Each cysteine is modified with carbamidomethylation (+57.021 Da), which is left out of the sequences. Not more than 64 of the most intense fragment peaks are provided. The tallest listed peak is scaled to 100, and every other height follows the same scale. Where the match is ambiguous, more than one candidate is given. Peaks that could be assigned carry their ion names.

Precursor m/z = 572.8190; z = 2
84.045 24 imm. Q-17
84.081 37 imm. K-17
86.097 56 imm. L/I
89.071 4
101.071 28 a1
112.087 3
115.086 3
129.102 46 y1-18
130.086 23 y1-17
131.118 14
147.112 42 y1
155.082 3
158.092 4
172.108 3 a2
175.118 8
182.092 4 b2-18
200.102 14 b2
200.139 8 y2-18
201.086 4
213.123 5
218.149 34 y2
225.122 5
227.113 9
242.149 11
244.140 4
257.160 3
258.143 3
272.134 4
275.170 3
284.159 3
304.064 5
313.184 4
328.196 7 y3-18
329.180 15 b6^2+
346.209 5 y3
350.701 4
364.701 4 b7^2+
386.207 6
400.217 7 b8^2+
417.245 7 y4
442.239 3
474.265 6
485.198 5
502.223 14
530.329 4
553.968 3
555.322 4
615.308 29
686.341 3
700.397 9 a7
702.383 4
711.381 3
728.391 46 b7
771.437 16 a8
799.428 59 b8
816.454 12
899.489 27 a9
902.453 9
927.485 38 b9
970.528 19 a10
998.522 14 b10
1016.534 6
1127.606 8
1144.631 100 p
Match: QATDLKAAQAK, 95%
PTMs: none; Elemental formula: C48H85N15O17; Calculated monoisotopic mass: 1143.6248 Da; Bond coverage: 6 of 10; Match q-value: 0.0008; From protein: G patch domain containing 1 (Gpatch1, A0ABK0L2T3); Organism: Rattus norvegicus; Precursor neutral mass: 1143.623 Da; Order not shown by the fragments: Q1-A2, T3-K6

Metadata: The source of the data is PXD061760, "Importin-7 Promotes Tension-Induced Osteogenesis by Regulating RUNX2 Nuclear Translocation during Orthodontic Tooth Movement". Sample species: Rattus norvegicus. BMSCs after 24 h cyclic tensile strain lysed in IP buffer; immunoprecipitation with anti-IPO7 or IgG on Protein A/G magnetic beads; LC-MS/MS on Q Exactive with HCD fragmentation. Experimental condition: material: bone marrow mesenchymal stem cells (lysate); pull-down: anti-IPO7 antibody; extract: immunoprecipitate. For digestion, trypsin was used. These spectra were measured on Q Exactive. These are deconvoluted peaks, so an ion of higher charge, the precursor included, can appear at its 1+ m/z.